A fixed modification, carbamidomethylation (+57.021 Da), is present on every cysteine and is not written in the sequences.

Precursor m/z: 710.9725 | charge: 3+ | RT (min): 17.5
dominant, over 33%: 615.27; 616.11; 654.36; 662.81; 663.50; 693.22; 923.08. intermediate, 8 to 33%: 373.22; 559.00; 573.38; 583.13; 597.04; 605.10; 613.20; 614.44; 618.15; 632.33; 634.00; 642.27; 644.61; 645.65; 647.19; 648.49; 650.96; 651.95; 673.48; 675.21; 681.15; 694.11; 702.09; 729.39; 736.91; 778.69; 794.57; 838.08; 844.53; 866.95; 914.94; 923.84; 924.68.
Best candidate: DGNP(ox)GSDGQP(ox)GRDGSP(ox)GGKGDR 0.35
Peak labels:
  642.27 b7-NH3
  644.61 y13^2+
  662.81 b14-H2O^2+
  736.91 y15^2+
  794.57 y16^2+
  838.08 y17^2+
  923.08 y19^2+

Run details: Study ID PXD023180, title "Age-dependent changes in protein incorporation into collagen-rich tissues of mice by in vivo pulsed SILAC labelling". The sample derives from Mus musculus. Recorded for this sample: treatment: pulsed SILAC heavy lysine diet. The proteins underwent trypsin digestion. MS2 fragmentation method: CID. Fragment tolerance: 0.5 m/z.